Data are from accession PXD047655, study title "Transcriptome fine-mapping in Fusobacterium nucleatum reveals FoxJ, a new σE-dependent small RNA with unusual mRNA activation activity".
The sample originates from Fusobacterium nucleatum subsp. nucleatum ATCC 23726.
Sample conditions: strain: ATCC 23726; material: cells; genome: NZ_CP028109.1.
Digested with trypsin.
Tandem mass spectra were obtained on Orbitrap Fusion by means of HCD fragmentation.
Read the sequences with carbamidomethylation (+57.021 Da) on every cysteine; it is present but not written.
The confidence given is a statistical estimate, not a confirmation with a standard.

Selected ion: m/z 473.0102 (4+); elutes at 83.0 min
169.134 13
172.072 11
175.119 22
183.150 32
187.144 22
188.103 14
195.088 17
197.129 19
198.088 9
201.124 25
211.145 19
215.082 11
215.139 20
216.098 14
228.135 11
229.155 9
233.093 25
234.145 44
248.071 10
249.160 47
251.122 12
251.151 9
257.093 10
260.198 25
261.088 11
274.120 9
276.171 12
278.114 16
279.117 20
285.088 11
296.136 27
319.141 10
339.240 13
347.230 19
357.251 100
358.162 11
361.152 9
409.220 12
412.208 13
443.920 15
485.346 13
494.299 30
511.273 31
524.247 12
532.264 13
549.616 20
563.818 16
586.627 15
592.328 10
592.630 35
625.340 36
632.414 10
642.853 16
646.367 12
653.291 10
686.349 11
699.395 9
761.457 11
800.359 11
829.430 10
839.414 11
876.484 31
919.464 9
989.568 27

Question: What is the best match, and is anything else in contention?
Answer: IYNTLTGHLDEFKPLK (prob. 99%)

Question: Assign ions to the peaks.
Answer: 249.160 -> a2, 260.198 -> y2, 296.136 -> internal TGH, 339.240 -> y3-H2O, 357.251 -> y3, 358.162 -> internal LDE, 409.220 -> internal LTGH, 485.346 -> y4, 563.818 -> y9^2, 592.328 -> y10^2, 632.414 -> y5, 642.853 -> y11^2, 699.395 -> y12^2, 761.457 -> y6, 876.484 -> y7, 989.568 -> y8

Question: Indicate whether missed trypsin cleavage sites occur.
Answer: There are none.

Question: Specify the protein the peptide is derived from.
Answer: Cysteine--tRNA ligase (cysS, Q8RIK9), residues 4 to 19.